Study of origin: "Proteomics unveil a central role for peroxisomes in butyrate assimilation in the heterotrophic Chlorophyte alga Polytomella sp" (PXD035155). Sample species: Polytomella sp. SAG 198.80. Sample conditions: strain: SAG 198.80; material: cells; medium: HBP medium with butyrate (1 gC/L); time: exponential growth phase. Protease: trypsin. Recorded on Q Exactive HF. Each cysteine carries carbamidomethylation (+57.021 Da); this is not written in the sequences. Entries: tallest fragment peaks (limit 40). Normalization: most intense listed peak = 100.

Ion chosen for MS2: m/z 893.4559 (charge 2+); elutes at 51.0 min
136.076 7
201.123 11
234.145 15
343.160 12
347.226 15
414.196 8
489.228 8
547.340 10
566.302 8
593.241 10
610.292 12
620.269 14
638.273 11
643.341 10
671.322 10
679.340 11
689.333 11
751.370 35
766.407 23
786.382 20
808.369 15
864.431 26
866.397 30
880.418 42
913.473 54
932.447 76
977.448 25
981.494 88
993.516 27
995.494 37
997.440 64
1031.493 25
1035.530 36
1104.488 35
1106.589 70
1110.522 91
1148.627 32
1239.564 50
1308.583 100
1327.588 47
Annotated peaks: y(2) +SK 234.145, y(3) +L 347.226, y(5) +SI 547.340, y(9) 1035.530, y(10) +L 1148.627, y(11)++ +H 643.341, b(3) +DLN 343.160, b(4) +A 414.196, b(7) +SHL 751.370, b(8) +D 866.397, b(9) +M 997.440, b(10) +L 1110.522, b(11) +E 1239.564, y(10)-NH3++ 566.302, b(6)-H2O 620.269, b(12)-H2O 1308.583, a(2) 201.123
Suggested sequence: DLNASHLDMLESILSK (99%)
Modifications: none
Formula: C76H128N20O27S
Error: -0.3 ppm
Matched intensity: 44%
Backbone bonds with an ion: 11 of 15
From protein: m7GpppX diphosphatase (PPAR00522_LOCUS9338, A0A7S0YF63)
Position in protein: 202-217
Precursor neutral mass: 1784.897 Da
Order taken from the database: D1-N3, S12-I13, S15-K16